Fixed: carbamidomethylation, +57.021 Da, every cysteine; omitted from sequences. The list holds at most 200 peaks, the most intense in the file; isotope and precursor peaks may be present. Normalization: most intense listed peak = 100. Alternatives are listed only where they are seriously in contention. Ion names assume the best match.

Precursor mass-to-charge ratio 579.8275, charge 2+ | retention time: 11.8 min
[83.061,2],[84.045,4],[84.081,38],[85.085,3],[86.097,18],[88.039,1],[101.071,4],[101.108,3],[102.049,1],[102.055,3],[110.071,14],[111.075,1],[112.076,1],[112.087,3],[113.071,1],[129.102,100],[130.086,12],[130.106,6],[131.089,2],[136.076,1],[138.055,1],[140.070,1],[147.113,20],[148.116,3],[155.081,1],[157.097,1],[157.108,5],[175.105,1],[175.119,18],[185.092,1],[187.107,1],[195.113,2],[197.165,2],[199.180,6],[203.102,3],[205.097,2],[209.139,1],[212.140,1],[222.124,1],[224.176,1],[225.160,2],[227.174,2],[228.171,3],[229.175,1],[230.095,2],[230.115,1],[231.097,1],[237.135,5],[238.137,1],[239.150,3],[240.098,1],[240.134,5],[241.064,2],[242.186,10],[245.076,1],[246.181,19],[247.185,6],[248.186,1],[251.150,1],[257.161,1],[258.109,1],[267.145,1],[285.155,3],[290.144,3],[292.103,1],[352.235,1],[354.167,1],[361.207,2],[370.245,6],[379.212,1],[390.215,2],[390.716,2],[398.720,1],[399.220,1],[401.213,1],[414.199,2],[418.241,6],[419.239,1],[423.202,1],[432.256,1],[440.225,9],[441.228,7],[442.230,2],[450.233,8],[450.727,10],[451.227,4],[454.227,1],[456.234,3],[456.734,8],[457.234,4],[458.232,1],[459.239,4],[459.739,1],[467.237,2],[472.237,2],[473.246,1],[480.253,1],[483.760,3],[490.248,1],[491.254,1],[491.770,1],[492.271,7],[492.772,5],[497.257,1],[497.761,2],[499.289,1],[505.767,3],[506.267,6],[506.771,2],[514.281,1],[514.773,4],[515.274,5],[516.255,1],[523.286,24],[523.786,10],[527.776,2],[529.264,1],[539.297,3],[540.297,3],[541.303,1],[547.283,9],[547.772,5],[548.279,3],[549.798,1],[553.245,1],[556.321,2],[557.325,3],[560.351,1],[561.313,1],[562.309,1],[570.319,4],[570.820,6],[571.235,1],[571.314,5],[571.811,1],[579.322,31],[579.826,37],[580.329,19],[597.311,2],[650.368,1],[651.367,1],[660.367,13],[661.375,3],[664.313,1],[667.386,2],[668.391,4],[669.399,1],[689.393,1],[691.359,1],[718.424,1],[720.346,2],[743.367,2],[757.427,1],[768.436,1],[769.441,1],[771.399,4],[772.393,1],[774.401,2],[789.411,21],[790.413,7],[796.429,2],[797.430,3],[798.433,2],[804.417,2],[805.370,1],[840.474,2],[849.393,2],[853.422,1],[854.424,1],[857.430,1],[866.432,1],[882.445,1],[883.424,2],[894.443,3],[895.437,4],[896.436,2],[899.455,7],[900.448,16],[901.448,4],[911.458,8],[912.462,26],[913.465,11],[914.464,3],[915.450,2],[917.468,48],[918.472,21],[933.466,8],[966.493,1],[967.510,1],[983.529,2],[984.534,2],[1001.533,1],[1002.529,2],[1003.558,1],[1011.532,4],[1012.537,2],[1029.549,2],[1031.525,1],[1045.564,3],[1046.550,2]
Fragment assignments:
mz,ion
175.119,y1 +R
290.144,y2 +D
418.241,y3 +K
547.283,y4 +E
660.367,y5 +L
789.411,y6 +E
917.468,y7 +Q
459.239,y7^2
1045.564,y8 +K
523.286,y8^2
242.186,b2 +IK
370.245,b3 +Q
499.289,b4 +E
984.534,b8
157.108,y1-H2O
401.213,y3-NH3
771.399,y6-H2O
899.455,y7-H2O
900.448,y7-NH3
450.233,y7-H2O^2
450.727,y7-NH3^2
514.281,y8-H2O^2
514.773,y8-NH3^2
224.176,b2-H2O
225.160,b2-NH3
352.235,b3-H2O
967.510,b8-NH3
570.820,prec-H2O^2
571.314,prec-NH3^2
579.826,prec^2
84.045,Imm-E-H2O
84.081,Imm-K-NH3
86.097,Imm-L/I
88.039,Imm-D
101.071,Imm-Q
101.108,Imm-K
102.055,Imm-E
112.087,Imm-R-NH3
85.085,Imm-K-NH3+i
451.227,y7-NH3^2+i
459.739,y7^2+i
515.274,y8-NH3^2+i
523.786,y8^2+i
571.811,prec-NH3^2+i
580.329,prec^2+i
661.375,y5+i
790.413,y6+i
901.448,y7-NH3+i
918.472,y7+i
What it could be:
* IKQELEKDR (0.99)
PTMs: none
Molecular formula: C49H87N15O17
Theoretical neutral mass: 1157.6404 Da
Mass error: +0.0 ppm
Explained intensity: 45%
Cleavages seen: 8 of 8
Neutral mass: 1157.640 Da
Order not shown by the fragments: none

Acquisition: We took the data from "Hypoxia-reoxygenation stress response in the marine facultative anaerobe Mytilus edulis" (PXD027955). Biological source: Mytilus edulis. Sample conditions: material: digestive gland mitochondria; extract: phosphoprotein enrichment; treatment: hypoxia-reoxygenation (10 min anoxia, 15 min reoxygenation). Protease for the digest: trypsin. Instrument used: Q Exactive.